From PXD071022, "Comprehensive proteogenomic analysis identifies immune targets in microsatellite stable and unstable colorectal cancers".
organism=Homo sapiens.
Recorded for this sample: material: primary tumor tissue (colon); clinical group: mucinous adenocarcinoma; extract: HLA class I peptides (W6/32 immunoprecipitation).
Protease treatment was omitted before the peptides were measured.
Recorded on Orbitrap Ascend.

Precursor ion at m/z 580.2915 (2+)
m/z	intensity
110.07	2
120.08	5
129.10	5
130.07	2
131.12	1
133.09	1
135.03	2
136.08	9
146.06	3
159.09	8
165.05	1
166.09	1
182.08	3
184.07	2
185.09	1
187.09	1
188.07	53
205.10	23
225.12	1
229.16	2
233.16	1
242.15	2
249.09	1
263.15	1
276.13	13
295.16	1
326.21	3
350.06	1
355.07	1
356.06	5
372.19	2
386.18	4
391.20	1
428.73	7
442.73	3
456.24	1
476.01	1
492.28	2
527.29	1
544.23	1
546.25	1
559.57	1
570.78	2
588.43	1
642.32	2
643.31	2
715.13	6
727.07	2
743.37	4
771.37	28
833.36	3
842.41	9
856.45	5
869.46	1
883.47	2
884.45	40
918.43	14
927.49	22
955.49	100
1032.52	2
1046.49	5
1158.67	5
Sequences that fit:
  IQERDELAW: very strong, 99%
Mods: none
Share of listed intensity explained: 63%
From protein: Alpha-2-macroglobulin receptor-associated protein (LRPAP1, P30533)
Species: Homo sapiens
Fragment matches: 159.09 = imm W | 187.09 = y1-H2O | 205.10 = y1 | 225.12 = b2-NH3 | 242.15 = b2 | 276.13 = y2 | 386.18 = b6^2 | 442.73 = b7^2 | 527.29 = b4 | 642.32 = b5 | 743.37 = a6 | 771.37 = b6 | 856.45 = a7 | 884.45 = b7 | 918.43 = y7 | 927.49 = a8 | 955.49 = b8 | 1046.49 = y8